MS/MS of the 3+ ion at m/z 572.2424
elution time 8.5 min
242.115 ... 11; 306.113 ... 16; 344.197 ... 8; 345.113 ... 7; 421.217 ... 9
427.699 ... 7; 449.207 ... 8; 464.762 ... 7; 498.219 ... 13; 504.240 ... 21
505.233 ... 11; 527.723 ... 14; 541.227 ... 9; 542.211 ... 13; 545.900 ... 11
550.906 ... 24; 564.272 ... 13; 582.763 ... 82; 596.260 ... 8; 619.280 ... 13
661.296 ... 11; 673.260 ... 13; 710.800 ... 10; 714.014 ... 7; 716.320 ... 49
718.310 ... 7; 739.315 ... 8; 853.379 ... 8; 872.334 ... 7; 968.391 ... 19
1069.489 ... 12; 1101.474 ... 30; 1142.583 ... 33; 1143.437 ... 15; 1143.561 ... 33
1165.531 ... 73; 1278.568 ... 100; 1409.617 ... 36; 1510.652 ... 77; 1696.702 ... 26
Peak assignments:
  242.12 b3-CH4SO
  306.11 b3
  504.24 y6
  582.76 y12++
  619.28 y7
  661.30 internal PVDHPN[+0.9840]
  716.32 y8
  853.38 y9
  968.39 y10
  1278.57 y13
  1409.62 y14
  1510.65 y15
Candidate peptides:
* GM[+15.9949]TMNPVDHPN[+0.9840]GGGEGK (0.85)
* GMTM[+15.9949]NPVDHPN[+0.9840]GGGEGK (0.10)
The fragments leave the site open.
Chemical formula: C68H107N21O27S2 | Mass error: -1.9 ppm | Matched intensity: 50% | Bond coverage: 9 of 16 | Protein's organism: Akkermansia muciniphila | Precursor neutral mass: 1713.705 Da

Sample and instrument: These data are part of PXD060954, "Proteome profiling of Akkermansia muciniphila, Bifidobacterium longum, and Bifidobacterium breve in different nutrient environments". The material is from Akkermansia muciniphila ATCC BAA-835. The sample: strain: ATCC BAA-835; treatment: monoculture; medium: BHI base medium; material: cell pellet; time: 24 h. Enzyme: trypsin. Measurements were performed with timsTOF Pro as the instrument.